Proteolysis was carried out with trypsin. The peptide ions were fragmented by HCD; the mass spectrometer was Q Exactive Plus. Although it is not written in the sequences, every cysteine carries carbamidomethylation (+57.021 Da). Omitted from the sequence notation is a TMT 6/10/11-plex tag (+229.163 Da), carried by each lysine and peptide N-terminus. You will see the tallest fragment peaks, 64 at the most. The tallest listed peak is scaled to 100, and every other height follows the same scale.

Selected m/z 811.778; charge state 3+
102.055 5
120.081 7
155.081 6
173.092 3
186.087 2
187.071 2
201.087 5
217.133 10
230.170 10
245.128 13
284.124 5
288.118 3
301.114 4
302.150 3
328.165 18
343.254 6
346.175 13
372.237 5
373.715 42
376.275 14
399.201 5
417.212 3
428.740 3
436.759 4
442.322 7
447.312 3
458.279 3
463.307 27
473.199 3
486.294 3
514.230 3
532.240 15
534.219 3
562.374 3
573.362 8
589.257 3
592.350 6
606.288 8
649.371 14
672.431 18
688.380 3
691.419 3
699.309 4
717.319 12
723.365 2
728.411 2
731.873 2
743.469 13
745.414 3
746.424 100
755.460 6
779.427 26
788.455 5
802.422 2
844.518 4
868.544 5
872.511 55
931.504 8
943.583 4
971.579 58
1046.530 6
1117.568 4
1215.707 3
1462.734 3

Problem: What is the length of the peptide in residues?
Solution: Residues: 19.

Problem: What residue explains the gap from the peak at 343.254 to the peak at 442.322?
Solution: With a residue mass of 99.068, valine (V) matches the gap of 99.068.

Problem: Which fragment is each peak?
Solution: y1 376.275, y2 463.307, y3 592.350, y4 649.371, y5 746.424, y5++ 373.715, y7 931.504, y8 1046.530, y9 1117.568, y12 1462.734, y12++ 731.873, b1 343.254, b2 442.322, b3 573.362, b4 672.431, b5 743.469, b6 872.511, b7 971.579, b9 1215.707, y5-H2O 728.411, y6-H2O++ 428.740, y12-NH3++ 723.365, a6 844.518, a7 943.583, PG internal 155.081, TA internal 173.092, GQ internal 186.087, AD internal 187.071, AE internal 201.087, PF-CO internal 217.133, PF internal 245.128, PGE internal 284.124, TAD internal 288.118, DGQ internal 301.114, PFT-H2O internal 328.165, PFT internal 346.175, PFTA internal 417.212, PFTAD internal 532.240, imm(E) 102.055, imm(F) 120.081, whole tag 230.170

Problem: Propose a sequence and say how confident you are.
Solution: LVMVAEVPFTADGQPGESK (99%)